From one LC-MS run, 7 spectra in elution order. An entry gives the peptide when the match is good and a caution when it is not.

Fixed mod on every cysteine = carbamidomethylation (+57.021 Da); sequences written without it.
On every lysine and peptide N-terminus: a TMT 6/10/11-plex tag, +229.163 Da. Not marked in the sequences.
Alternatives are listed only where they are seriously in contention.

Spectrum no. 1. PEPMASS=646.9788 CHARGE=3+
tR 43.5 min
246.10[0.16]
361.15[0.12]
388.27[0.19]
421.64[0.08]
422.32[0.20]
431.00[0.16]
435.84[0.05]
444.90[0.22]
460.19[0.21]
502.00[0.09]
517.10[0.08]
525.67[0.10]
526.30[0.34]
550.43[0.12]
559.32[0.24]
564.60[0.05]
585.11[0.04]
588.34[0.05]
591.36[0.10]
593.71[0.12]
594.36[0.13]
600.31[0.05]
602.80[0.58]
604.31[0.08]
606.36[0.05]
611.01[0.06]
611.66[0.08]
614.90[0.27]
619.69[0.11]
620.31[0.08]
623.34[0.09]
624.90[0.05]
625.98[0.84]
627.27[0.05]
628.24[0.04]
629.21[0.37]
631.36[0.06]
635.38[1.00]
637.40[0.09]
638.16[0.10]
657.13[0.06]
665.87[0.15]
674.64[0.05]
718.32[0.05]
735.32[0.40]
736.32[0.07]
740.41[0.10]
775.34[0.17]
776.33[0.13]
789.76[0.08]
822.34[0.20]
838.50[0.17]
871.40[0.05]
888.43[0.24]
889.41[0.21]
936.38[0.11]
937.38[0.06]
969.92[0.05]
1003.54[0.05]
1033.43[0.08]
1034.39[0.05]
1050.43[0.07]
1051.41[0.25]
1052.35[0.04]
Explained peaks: {"y2": 246.10, "y3": 361.15, "y4": 460.19, "y10++": 526.30, "b8-H2O++": 550.43, "b8++": 559.32, "y5": 591.36, "b9-H2O++": 593.71, "b9++": 602.80, "b3": 604.31, "b10-H2O++": 637.40, "b11-H2O++": 665.87, "y7": 735.32, "y7 iso1": 736.32, "b12++": 740.41, "b5": 775.34, "b13++ or y15-H2O++": 789.76, "y8": 822.34, "b14-H2O++": 838.50, "b6-NH3": 871.40, "b6": 888.43, "y9": 936.38, "y9 iso1": 937.38, "b7": 1003.54, "y10-H2O": 1033.43, "y10": 1051.41, "y10 iso1": 1052.35}
Possible sequences:
  INM[Oxidation]NGIN[Deamidated]NSSGMVDAR: doubtful, 20%
  INM[Oxidation]N[Deamidated]GINNSSGMVDAR: doubtful, 15%
The site of the modification is ambiguous.

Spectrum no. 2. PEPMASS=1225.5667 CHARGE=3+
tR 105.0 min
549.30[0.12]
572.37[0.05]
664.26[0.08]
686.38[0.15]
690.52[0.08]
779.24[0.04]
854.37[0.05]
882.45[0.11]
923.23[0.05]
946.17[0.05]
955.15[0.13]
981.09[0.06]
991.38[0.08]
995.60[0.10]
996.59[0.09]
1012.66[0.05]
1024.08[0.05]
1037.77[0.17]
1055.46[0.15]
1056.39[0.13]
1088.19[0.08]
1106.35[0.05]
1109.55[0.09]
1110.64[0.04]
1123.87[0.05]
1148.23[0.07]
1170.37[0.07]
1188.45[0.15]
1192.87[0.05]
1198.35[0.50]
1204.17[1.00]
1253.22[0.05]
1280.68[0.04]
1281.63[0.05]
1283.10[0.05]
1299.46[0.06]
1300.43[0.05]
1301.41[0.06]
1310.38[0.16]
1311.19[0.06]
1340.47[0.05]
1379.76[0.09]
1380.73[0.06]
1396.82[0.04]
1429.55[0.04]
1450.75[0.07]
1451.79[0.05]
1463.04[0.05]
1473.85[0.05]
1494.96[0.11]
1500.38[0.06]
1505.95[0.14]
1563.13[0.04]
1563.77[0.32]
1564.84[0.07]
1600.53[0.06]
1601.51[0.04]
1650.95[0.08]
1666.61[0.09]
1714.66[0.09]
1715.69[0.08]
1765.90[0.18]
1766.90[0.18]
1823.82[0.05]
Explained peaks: {"y4": 549.30, "b3": 572.37, "y5": 664.26, "b4": 686.38, "y6": 779.24, "b6": 882.45, "y16++": 955.15, "b17++": 981.09, "y27-H2O+++ or y27-NH3+++": 991.38, "b7": 995.60, "y17++": 1012.66, "y8": 1055.46, "b8": 1110.64, "y20++": 1148.23, "y9": 1170.37, "b21++ or y21-H2O++": 1188.45, "b22++": 1253.22, "b10": 1281.63, "y23++": 1283.10, "y10": 1299.46, "y10 iso1": 1300.43, "b23++": 1310.38, "y24++": 1340.47, "y27++": 1494.96, "b26++": 1505.95, "b27++": 1563.77, "y13": 1600.53, "y13 iso1": 1601.51, "y30++": 1666.61, "y14": 1714.66, "y14 iso1": 1715.69, "b16": 1823.82}
Possible sequences:
  ITQNPVIN[Deamidated]GNVALSDGHNTAEEDM[Oxidation]EDDTSWR: leaning, 80%
  ITQNPVINGNVALSDGHN[Deamidated]TAEEDM[Oxidation]EDDTSWR: doubtful, 5%
The site of the modification is ambiguous.
Protein match: Ubiquitin carboxyl-terminal hydrolase 7 (USP7, Q93009); Taxon: Homo sapiens

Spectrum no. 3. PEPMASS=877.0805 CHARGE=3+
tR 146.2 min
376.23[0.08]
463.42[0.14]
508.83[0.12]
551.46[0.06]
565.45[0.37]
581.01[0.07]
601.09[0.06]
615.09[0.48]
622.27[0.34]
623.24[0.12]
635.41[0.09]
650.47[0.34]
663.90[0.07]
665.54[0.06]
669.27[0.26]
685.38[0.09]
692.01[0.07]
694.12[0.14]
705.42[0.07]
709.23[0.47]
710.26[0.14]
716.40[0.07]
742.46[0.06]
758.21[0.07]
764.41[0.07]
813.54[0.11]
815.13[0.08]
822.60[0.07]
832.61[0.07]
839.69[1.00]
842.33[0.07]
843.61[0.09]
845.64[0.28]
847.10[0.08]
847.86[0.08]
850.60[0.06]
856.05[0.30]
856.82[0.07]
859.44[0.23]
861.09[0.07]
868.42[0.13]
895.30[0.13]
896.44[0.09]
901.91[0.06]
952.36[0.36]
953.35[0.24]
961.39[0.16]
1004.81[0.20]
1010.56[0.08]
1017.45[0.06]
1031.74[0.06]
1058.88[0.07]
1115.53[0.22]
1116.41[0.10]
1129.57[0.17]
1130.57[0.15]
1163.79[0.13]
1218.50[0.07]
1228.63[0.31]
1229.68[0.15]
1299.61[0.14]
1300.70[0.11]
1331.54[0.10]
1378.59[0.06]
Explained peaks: {"b7++": 508.83, "y4 or b8++": 565.45, "b9++": 615.09, "y5": 622.27, "y5 iso1": 623.24, "b10++": 650.47, "b11++": 694.12, "y6": 709.23, "y6 iso1": 710.26, "b12++": 758.21, "b13++": 839.69, "b14++": 868.42, "y7": 895.30, "y7 iso1": 896.44, "y8": 952.36, "y8 iso1": 953.35, "b15++": 961.39, "b16++": 1004.81, "y9": 1115.53, "y9 iso1": 1116.41, "b8": 1129.57, "b8 iso1": 1130.57, "b19++": 1163.79, "b9": 1228.63, "b9 iso1": 1229.68, "b10": 1299.61, "b10 iso1": 1300.70}
Possible sequences:
  LT[Formyl]ESPCALVASQYGWSGNM[Oxidation]ER: tentative, 45%
  LTES[Formyl]PCALVASQYGWSGNM[Oxidation]ER: tentative, 40%
The site of the modification is ambiguous.
Protein match: Endoplasmin (HSP90B1, P14625); Taxon: Homo sapiens

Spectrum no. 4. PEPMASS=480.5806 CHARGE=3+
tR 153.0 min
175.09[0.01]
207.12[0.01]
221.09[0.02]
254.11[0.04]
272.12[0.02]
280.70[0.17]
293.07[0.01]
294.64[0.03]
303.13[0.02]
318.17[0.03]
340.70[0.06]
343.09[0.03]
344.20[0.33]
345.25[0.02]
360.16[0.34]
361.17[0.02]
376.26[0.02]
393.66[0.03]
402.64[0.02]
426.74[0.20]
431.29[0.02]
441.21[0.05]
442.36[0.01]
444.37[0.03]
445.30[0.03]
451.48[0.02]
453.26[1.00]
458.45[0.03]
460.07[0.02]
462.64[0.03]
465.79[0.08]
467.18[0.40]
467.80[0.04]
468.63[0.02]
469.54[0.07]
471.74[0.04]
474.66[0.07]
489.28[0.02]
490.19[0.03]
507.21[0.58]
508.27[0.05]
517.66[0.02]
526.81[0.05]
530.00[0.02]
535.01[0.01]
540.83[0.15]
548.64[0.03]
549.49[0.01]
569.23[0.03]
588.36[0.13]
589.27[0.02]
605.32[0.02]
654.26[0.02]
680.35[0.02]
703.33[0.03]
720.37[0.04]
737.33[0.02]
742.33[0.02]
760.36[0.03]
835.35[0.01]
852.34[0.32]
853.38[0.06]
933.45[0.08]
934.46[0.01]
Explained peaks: {"y4++": 254.11, "y3-NH3": 343.09, "b1": 344.20, "y3": 360.16, "y3 iso1": 361.17, "b5++": 393.66, "y7++": 426.74, "b2": 441.21, "b2 iso1": 442.36, "b6++": 467.18, "y4-NH3": 490.19, "y4": 507.21, "y4 iso1": 508.27, "b7++": 540.83, "y9++": 548.64, "b8++": 569.23, "b3": 588.36, "b3 iso1": 589.27, "y5": 654.26, "b4": 703.33, "y6": 737.33, "y7": 852.34, "y7 iso1": 853.38, "b6": 933.45, "b6 iso1": 934.46}
Possible sequences:
  NPFDT[Dehydrated]FFGQR: fairly confident, 85%
Intensity explained: 58%; Protein match: DnaJ homolog subfamily B member 1 (DNAJB1, P25685); Taxon: Homo sapiens; Order taken from the database: Q9-R10

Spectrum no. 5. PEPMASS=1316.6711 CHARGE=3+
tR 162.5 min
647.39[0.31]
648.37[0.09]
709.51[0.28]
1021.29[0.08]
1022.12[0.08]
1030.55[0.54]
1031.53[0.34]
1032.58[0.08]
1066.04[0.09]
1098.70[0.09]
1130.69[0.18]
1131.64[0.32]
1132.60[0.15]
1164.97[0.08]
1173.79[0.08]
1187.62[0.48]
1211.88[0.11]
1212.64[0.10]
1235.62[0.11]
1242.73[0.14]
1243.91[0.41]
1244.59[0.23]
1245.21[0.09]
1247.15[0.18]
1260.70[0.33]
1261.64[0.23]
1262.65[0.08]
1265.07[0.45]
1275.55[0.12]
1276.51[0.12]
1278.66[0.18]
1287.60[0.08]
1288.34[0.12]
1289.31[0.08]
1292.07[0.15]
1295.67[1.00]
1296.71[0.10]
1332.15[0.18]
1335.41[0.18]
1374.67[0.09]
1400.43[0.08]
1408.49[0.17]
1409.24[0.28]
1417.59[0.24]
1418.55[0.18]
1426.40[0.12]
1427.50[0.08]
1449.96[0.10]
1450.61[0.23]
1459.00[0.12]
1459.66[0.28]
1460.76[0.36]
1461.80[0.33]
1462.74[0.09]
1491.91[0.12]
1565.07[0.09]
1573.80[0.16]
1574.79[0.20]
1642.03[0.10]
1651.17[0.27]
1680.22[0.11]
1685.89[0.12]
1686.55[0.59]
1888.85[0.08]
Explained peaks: {"y4": 647.39, "y4 iso1": 648.37, "y8": 1030.55, "y8 iso1": 1031.53, "y20++": 1130.69, "y9": 1131.64, "y9 iso1": 1132.60, "b19++": 1187.62, "y10-H2O": 1242.73, "b20++": 1243.91, "y10": 1260.70, "y10 iso1": 1261.64, "b8": 1275.55, "b8 iso1": 1276.51, "b21-H2O++": 1278.66, "b21++": 1287.60, "y23++": 1288.34, "b24++": 1459.66, "y12": 1460.76, "y12 iso1": 1461.80, "b26++": 1565.07, "y13": 1573.80, "y28-H2O++": 1574.79, "b28-H2O++": 1642.03, "b28++": 1651.17}
Possible sequences:
  EQFM[Oxidation]ENHNPIN[Deamidated]SATSISNIISIETPNTAPSSK with an M+1 precursor: doubtful, 30%
  EQFM[Oxidation]ENHNPINSATSISNIISIETPNTAPSSK with an M+2 precursor: doubtful, 25%
  EQFM[Oxidation]EN[Deamidated]HNPINSATSISNIISIETPNTAPSSK with an M+1 precursor: doubtful, 10%
  EQFM[Oxidation]ENHNPINSATSISN[Deamidated]IISIETPNTAPSSK with an M+1 precursor: doubtful, 10%
A deamidated peptide is hard to tell from a heavier isotope of the unmodified one.

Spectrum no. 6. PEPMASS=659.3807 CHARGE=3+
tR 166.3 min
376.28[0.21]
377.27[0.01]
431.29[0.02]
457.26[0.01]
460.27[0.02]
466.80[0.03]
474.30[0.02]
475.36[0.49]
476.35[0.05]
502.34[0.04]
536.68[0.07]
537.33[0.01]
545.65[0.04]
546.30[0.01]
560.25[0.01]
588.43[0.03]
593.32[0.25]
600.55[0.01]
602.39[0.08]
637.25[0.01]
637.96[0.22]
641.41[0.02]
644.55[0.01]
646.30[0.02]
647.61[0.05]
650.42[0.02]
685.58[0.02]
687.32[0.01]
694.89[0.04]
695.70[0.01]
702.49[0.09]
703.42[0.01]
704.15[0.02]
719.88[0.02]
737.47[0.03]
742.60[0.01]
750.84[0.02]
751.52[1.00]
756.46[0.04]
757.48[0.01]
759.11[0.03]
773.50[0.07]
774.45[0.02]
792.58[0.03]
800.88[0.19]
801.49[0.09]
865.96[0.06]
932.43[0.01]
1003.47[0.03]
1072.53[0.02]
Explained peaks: {"y1": 376.28, "y1 iso1": 377.27, "b7++": 466.80, "y2": 475.36, "y2 iso1": 476.35, "b8++": 502.34, "y3": 588.43, "b10-H2O++": 593.32, "b10++": 602.39, "b11++": 637.96, "b12++": 694.89, "y4": 702.49, "y4 iso1": 703.42, "b13++": 751.52, "y5-NH3": 756.46, "y5-NH3 iso1": 757.48, "y5": 773.50, "y5 iso1": 774.45, "b14++": 800.88, "b7": 932.43, "b8": 1003.47, "b9-H2O": 1072.53}
Possible sequences:
  SQN[Deamidated]VMAAASIANIVK: leaning, 75%
  SQ[Deamidated]NVMAAASIANIVK: doubtful, 20%
The site of the modification is ambiguous.
Protein match: T-complex protein 1 subunit alpha (TCP1, P17987); Taxon: Homo sapiens

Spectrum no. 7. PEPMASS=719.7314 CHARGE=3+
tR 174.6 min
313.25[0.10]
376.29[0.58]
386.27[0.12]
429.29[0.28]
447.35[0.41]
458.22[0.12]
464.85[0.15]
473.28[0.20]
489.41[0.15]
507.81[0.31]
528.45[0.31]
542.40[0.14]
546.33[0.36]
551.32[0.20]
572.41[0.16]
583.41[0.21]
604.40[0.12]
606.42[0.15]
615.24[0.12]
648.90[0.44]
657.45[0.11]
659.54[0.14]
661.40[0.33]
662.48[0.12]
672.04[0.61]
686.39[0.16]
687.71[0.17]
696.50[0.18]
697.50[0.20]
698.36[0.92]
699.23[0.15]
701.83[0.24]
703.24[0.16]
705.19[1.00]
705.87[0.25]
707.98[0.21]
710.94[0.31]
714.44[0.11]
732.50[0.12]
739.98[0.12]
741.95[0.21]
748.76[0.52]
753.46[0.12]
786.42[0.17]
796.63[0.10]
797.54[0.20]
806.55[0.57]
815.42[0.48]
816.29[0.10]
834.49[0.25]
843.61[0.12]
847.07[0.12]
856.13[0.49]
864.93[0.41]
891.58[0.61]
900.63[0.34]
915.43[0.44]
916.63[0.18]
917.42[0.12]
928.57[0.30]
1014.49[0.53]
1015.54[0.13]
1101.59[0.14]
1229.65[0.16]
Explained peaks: {"y1": 376.29, "y2-H2O": 429.29, "y2": 447.35, "y7++": 464.85, "b2": 473.28, "b8-H2O++": 542.40, "y3": 546.33, "b8++": 551.32, "y9++": 572.41, "b9-H2O++": 606.42, "b9++": 615.24, "b10++": 672.04, "y11++": 686.39, "b4-NH3": 698.36, "b4-NH3 iso1": 699.23, "y5-H2O": 714.44, "y5": 732.50, "b12++": 741.95, "b5 or y13++": 786.42, "b13++": 806.55, "y6": 815.42, "y6 iso1": 816.29, "b14-H2O++": 847.07, "b14++": 856.13, "b15++": 891.58, "y15++": 900.63, "b6": 915.43, "y7": 928.57, "b7": 1014.49, "b7 iso1": 1015.54, "b8": 1101.59, "b9": 1229.65}
Possible sequences:
  QDLEAEVSQLT[Dehydrated]GEVAK: fairly confident, 85%
Intensity explained: 56%; Protein match: Protein diaphanous homolog 1 (DIAPH1, O60610); Taxon: Homo sapiens; Order taken from the database: L3-A5

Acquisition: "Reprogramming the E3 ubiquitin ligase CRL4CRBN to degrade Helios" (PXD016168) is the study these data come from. Source species: Homo sapiens. Sample details: run type: fraction series; strain: Jurkat; material: cells; health: T-cell acute lymphoblastic leukemia cell line; time: 4 hours; tmt channels: vehicle (DMSO) x3, ALV1 1 µM, ALV2 1 µM; fraction: 5. The peptides come from proteins digested with trypsin. Peptides were fragmented with CID and the spectra were recorded on Orbitrap Fusion Lumos. Fragment tolerance: 0.5 m/z.